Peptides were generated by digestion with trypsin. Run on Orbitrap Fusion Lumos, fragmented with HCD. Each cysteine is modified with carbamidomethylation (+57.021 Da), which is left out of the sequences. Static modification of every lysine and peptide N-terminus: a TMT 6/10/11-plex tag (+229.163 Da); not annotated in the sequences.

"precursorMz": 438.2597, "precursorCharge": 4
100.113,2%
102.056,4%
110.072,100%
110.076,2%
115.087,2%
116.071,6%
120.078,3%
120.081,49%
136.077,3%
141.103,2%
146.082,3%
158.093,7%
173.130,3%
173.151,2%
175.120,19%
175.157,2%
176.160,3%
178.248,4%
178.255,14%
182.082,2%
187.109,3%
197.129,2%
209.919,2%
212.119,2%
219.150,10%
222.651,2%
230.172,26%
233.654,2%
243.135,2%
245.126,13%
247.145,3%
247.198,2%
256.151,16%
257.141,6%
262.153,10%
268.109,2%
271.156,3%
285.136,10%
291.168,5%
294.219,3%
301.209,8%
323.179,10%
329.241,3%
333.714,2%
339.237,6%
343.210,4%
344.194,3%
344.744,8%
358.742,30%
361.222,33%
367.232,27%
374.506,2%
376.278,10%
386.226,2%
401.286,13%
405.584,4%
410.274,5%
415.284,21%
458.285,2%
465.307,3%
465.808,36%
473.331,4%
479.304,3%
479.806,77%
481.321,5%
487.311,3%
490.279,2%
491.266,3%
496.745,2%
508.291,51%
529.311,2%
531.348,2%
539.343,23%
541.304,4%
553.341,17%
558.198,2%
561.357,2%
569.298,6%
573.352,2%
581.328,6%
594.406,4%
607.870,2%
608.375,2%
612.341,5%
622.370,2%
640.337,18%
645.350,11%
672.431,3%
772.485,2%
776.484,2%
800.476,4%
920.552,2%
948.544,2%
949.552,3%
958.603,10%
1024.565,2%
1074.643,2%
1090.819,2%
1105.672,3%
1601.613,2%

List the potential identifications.
KELEFHFVSR, probability 99%

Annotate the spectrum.
110.072 is imm(H); 479.806 is b4^2; 508.291 is y4; 120.081 is imm(F); 361.222 is y3; 358.742 is b2^2; 230.172 is cleaved tag; 415.284 is b3^2; 175.120 is y1; 553.341 is b5^2; 245.126 is y2-17; 645.350 is y5; 323.179 is y5^2; 285.136 is int. FH; 958.603 is b4; 219.150 is int. FV-28; 262.153 is y2; 158.093 is y1-17; 257.141 is int. FH-28; 102.056 is imm(E); 343.210 is y3-18; 294.219 is b1^2; 344.194 is y3-17; 247.145 is int. FV; 491.266 is y4-17; 1105.672 is b5; 187.109 is int. VS; 243.135 is int. EL; 490.279 is y4-18

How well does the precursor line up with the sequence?
Theoretical m/z = 438.2568, thus error = +6.7 ppm.

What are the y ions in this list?
y1, y2, y3, y4 and y5.

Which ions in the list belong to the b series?
b1, b2, b3, b4 and b5.